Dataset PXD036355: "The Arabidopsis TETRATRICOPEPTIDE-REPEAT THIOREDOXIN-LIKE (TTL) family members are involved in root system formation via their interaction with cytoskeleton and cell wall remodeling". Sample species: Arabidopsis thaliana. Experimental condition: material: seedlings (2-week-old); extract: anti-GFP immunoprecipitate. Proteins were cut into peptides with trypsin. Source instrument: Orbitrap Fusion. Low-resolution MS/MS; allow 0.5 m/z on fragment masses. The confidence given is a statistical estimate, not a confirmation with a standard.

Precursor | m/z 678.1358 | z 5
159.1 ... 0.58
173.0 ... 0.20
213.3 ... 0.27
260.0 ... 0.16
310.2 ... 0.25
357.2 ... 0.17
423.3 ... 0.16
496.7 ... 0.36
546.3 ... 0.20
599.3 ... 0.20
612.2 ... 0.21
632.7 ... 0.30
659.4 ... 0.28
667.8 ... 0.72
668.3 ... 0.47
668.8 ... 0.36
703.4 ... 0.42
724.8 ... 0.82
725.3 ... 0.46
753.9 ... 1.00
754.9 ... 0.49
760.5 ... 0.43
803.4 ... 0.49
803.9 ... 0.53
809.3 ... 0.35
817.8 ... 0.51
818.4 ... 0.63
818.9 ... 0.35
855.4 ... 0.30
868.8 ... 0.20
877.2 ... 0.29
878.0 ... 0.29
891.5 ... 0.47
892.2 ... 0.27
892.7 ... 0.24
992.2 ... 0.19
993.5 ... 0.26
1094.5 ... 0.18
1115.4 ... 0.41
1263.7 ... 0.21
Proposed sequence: DPNEKRDHMVLLE[Carbamidomethyl]FVTAAGITHGMDELYK (fairly confident, 85%)
Modified residues: carbamidomethylation on E13
Theoretical neutral mass: 3385.6435 Da
Precursor error: -0.3 ppm
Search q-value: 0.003
Protein: Green fluorescent protein (GFP, P42212)
Observed mass: 3385.643 Da
Fragment assignments: 423.3 y3, 1263.7 y11, 632.7 y11^2+, 703.4 y13^2+, 753.9 y14^2+, 803.9 y15^2+, 877.2 y16^2+, 213.3 b2, 612.2 b10^2+, 725.3 b12^2+, 818.4 b13^2+, 891.5 b14^2+, 310.2 y2 or b3-NH3, 496.7 b8^2+ or y8^2+, 668.3 b11^2+ or y12^2+, 855.4 y7 or b7